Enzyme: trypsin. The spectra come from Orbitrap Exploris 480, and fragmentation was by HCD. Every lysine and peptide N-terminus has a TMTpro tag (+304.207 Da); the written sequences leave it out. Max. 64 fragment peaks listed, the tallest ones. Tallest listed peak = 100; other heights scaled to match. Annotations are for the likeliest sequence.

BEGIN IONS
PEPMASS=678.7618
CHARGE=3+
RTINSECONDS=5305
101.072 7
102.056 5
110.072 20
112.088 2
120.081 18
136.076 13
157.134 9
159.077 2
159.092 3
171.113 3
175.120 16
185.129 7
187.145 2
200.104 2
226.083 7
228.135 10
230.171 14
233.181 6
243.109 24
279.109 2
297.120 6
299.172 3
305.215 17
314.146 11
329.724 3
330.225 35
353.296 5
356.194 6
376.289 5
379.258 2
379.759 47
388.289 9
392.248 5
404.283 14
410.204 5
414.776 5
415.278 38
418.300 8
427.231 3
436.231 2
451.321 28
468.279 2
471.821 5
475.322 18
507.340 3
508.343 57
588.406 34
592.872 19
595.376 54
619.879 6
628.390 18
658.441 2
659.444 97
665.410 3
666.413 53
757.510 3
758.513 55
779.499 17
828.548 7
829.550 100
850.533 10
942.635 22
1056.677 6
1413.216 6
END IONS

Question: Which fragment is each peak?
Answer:
* 101.072 = Q immonium
* 157.134 = int AI-CO
* 159.077 = int AS
* 171.113 = int AV
* 185.129 = int AI
* 200.104 = int QA
* 228.135 = int IN
* 243.109 = int NQ
* 299.172 = int AIN
* 305.215 = intact tag
* 314.146 = int NQA
* 356.194 = int INQ
* 376.289 = a1+
* 404.283 = b1+
* 427.231 = int AINQ
* 451.321 = y1+
* 475.322 = b2+
* 508.343 = y2+
* 588.406 = b3+
* 595.376 = y3+
* 659.444 = b4+
* 666.413 = y4+
* 758.513 = b5+
* 779.499 = y5+
* 829.550 = b6+
* 850.533 = y6+
* 942.635 = b7+
* 1056.677 = b8+

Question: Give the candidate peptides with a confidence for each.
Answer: VAIAVAINQAIASGK (near certain, 99%)

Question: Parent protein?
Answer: Urocanate hydratase (Uroc1, Q8VC12), residues 520 to 534.

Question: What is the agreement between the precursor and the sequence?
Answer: The m/z calculates to 678.7571, so the error is +7.0 ppm.

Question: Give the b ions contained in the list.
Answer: b1, b2, b3, b4, b5, b6, b7 and b8.

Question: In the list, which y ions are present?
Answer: y1, y2, y3, y4, y5 and y6.